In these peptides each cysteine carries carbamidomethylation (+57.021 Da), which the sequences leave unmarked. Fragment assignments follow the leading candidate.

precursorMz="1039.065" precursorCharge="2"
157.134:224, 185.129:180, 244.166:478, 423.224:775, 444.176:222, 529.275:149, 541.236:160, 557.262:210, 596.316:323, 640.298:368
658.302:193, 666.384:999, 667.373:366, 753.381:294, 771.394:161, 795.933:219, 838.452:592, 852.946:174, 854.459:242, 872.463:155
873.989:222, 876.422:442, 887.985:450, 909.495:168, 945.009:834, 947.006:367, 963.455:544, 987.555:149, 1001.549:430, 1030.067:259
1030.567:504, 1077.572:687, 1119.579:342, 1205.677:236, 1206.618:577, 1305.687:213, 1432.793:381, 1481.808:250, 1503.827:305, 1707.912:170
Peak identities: 596.316 (y6) | 1077.572 (y11) | 1205.677 (y12 +K) | 1432.793 (y15 +GGL) | 1503.827 (y16 +A) | 1707.912 (y18 +GF) | 854.459 (y18 2+) | 947.006 (y20 2+ +GQ) | 185.129 (b2 +AI) | 872.463 (b10) | 1481.808 (b16) | 838.452 (b18 2+ +HG) | 887.985 (b19 2+ +V) | 945.009 (b20 2+ +N) | 1001.549 (b21 2+ +I) | 909.495 (y19-H2O 2+) | 157.134 (a2) | 1030.067 (p-H2O 2+) | 1030.567 (p-H2O 2+ M+1)
Ranked matches:
* AIGQGFAGGLKPLAEAHGVNIG | 0.99
Calculated mass: 2076.1116 Da
Matched intensity: 48%
Bonds covered: 11 of 21
Neutral mass: 2076.115 Da

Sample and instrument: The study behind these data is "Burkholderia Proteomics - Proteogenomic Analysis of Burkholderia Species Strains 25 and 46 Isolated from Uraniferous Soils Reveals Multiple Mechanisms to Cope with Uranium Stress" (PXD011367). The sample material stems from Burkholderia sp. H5.7(2011). Sample details: strain: SRS-46; genome: SAMN08567954; material: cells; treatment: untreated (no uranium); dose: 0 µM uranium; time: 1 day; medium: 4 M medium with 0.04% yeast extract. enzyme=trypsin. The spectra were recorded on Q Exactive.